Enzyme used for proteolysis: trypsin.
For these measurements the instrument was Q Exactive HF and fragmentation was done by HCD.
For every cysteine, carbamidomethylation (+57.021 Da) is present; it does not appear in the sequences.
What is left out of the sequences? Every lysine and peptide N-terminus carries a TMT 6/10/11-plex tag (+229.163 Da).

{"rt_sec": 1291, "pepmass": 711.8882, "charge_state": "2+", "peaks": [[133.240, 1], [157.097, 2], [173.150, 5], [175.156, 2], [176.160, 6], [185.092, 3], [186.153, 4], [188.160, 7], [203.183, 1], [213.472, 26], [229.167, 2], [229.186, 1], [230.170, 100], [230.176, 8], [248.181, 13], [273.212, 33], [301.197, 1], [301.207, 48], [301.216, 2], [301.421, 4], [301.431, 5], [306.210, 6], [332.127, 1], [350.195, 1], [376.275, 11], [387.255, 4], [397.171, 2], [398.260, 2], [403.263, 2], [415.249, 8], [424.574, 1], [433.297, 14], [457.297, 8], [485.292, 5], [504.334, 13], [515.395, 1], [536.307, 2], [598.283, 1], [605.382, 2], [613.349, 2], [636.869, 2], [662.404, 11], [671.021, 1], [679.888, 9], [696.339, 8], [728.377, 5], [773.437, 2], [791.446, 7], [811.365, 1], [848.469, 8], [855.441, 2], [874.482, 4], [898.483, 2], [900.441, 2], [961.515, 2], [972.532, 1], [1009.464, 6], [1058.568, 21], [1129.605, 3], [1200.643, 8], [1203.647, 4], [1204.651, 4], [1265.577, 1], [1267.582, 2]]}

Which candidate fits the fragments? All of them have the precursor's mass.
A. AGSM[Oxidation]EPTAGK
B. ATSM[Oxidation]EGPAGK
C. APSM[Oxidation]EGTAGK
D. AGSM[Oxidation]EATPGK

C, which is APSM[Oxidation]EGTAGK. Matched fragment ions of the b and y series: 5 for A, 4 for B, 9 for C and 3 for D.

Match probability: 0.99
Interpreted peaks:
ion	m/z
y(1)	376.275
y(2)	433.297
y(3)	504.334
y(4)	605.382
y(5)	662.404
y(6)	791.446
b(1)	301.207
b(2)	398.260
b(3)	485.292
y(6)-H2O	773.437
y(7)-CH4SO	874.482
y(8)-CH4SO	961.515
y(9)-CH4SO	1058.568
b(7)-CH4SO	855.441
a(1)	273.212
a(3)	457.297
prec-CH4SO++	679.888
PSM[Oxidation] internal	332.127
tag ion	230.170